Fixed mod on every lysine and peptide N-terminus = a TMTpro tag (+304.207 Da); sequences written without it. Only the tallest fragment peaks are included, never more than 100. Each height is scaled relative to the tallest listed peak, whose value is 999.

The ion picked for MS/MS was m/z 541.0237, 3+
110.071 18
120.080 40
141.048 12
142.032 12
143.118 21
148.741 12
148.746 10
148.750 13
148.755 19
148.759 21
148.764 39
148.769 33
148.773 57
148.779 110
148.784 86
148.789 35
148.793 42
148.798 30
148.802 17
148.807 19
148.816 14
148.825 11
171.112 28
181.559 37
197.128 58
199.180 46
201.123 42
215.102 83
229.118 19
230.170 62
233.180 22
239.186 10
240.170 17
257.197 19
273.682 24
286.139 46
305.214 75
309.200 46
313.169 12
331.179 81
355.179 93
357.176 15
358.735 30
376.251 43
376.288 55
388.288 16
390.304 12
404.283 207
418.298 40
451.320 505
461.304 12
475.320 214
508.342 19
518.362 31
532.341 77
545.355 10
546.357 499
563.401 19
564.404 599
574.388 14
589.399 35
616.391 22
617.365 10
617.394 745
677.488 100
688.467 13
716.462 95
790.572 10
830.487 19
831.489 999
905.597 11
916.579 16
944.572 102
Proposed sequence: VAAAVDLIIK
P(correct): 0.99
Theoretical neutral mass: 1620.0471 Da
Share of listed intensity explained: 75%
Order taken from the database: none
Explained peaks: 143.118 AV-CO internal, 171.112 AV internal, 201.123 DL-CO internal, 215.102 VD internal, 229.118 DL internal, 286.139 AVD internal, 305.214 tag ion, 357.176 AAVD internal, 376.288 a1, 404.283 b1, 451.320 y1, 475.320 b2, 518.362 a3, 546.357 b3, 564.404 y2, 589.399 a4, 617.394 b4, 677.488 y3, 688.467 a5, 716.462 b5, 790.572 y4, 831.489 b6, 905.597 y5, 916.579 a7, 944.572 b7

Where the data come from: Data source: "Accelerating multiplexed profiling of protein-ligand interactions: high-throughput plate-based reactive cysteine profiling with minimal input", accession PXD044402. Biological source: Homo sapiens. Recorded for this sample: strain: HEK293T; material: cell lysate; extract: DBIA-labelled cysteine peptides, streptavidin enrichment. Cleavage enzyme: trypsin. For these measurements the instrument was Orbitrap Eclipse and fragmentation was done by HCD.